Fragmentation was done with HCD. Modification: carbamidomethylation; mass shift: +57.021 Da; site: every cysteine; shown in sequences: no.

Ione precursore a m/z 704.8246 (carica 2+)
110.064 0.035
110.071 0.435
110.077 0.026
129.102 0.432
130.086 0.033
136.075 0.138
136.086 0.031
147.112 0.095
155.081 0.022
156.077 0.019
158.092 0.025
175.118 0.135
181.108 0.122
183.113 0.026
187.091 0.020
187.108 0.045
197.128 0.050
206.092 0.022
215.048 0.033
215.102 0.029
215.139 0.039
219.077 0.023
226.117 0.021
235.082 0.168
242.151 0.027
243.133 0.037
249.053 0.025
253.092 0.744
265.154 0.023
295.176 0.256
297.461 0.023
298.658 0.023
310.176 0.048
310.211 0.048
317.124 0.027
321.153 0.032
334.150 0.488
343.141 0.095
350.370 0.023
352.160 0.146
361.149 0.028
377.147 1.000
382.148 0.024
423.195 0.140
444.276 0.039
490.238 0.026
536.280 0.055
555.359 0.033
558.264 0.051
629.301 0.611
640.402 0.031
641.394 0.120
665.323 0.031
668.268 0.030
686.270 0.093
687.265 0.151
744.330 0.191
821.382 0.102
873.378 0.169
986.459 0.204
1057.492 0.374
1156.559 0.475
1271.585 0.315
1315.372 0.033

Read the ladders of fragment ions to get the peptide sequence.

The precursor at m/z 704.8246 with charge 2+ has a neutral mass of 1407.635 Da.

Reading from the C-terminal end, the y series starts at water plus a proton (19.018):
y1 175.118: +156.100 = R
y ion 558.264: +383.146 = a stretch of undetermined residues
y ion 629.301: +71.037 = A
y ion 744.330: +115.029 = D
y ion 873.378: +129.048 = E
y ion 986.459: +113.081 = L/I
y ion 1057.492: +71.033 = A
y ion 1156.559: +99.067 = V
y ion 1271.585: +115.026 = D
From: last y ion; to: whole peptide (MH+); difference: 137.06 = H

b series, read from the N-terminus, starting from a proton (1.007):
b2 253.092: +252.085 = a gap that fits D + H (order open)
b3 352.160: +99.068 = V
b4 423.195: +71.035 = A
b5 536.280: +113.085 = L/I
b6 665.323: +129.043 = E

What the steps support is HDVALEDA{383.146}R; they leave the rest open. Leu and Ile weigh the same, so both are written L.

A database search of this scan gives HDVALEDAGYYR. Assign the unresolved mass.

GYY weighs 383.148, for the gap of 383.146.
Its calculated mass is 1407.642 Da, and the precursor gives 1407.635.

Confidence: very strong, 99%
Matched peaks: 110.071 immonium H, 136.075 immonium Y, 158.092 y1-NH3, 175.118 y1, 187.108 int. DV-CO, 215.102 int. DV, 215.139 int. LE-CO, 235.082 b2-H2O, 243.133 int. LE, 253.092 b2, 321.153 y2-NH3, 334.150 b3-H2O, 352.160 b3, 423.195 b4, 536.280 b5, 558.264 y4, 629.301 y5, 665.323 b6, 744.330 y6, 873.378 y7, 986.459 y8, 1057.492 y9, 1156.559 y10, 1271.585 y11